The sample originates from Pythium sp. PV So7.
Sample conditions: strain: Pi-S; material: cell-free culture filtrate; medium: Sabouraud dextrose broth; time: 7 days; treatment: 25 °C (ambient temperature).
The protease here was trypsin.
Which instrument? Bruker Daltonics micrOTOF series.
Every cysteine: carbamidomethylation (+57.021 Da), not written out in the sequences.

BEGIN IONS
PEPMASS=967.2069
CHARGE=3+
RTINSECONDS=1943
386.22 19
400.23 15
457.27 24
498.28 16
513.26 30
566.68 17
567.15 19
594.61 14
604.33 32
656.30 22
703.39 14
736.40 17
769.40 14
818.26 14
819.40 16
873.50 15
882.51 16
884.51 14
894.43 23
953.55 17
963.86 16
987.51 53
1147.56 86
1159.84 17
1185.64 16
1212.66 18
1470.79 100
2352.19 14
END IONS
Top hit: VVVSGAAGQIAYSLLPLICNGLVFGPQR
How sure: probable
Not ruled out: none found
Elemental formula: C132H215N35O36S
Intensity explained: 45%
Bonds covered: 8 of 27
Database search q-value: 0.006
Observed mass: 2898.599 Da
Peak assignments: [(400.23, "y3+"), (604.33, "y5+"), (703.39, "y6+"), (873.50, "y8+"), (1147.56, "y10+"), (1470.79, "y13+"), (882.51, "b10+"), (953.55, "b11+"), (1185.64, "b13-H2O+")]